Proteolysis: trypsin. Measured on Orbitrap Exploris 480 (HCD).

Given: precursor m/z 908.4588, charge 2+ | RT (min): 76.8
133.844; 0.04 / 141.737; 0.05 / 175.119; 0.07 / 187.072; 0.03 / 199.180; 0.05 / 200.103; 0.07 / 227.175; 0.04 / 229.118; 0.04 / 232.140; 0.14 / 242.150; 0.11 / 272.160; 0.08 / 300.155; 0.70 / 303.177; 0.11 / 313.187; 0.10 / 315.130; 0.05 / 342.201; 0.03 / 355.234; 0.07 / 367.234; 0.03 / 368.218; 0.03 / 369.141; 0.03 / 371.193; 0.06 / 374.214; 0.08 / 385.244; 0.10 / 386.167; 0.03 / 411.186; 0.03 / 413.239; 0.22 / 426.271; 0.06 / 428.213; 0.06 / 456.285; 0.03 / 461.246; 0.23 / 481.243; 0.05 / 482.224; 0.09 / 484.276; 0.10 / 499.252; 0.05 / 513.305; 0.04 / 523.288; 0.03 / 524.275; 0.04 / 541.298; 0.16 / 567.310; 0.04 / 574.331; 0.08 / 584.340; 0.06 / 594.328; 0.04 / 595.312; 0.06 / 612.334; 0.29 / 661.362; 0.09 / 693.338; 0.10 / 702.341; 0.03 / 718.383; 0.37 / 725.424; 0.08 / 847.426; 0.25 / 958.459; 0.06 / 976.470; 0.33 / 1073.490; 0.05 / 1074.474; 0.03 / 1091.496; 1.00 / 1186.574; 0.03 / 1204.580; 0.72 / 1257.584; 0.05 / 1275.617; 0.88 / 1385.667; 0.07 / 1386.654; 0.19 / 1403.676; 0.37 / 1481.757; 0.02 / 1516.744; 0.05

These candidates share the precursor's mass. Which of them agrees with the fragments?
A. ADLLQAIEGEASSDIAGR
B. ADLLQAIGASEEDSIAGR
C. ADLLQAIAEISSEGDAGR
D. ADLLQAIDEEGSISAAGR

It's D: ADLLQAIDEEGSISAAGR.

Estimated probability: 99%
Fragment ions: 175.119: y1, 232.140: y2, 303.177: y3, 374.214: y4, 461.246: y5, 574.331: y6, 661.362: y7, 718.383: y8, 847.426: y9, 976.470: y10, 1091.496: y11, 1204.580: y12, 1275.617: y13, 1403.676: y14, 702.341: y14++, 187.072: b2, 300.155: b3, 413.239: b4, 541.298: b5, 612.334: b6, 725.424: b7, 958.459: y10-H2O, 1073.490: y11-H2O, 1074.474: y11-NH3, 1186.574: y12-H2O, 1385.667: y14-H2O, 1386.654: y14-NH3, 693.338: y14-H2O++, 523.288: b5-H2O, 524.275: b5-NH3, 594.328: b6-H2O, 595.312: b6-NH3, 272.160: a3, 385.244: a4, 513.305: a5, 584.340: a6, 199.180: int. LL-CO, 200.103: int. QA, 227.175: int. LL, 229.118: int. DL, 242.150: int. LQ, 313.187: int. LQA, 342.201: int. DLL, 355.234: int. LLQ, 426.271: int. LLQA, 428.213: int. QAID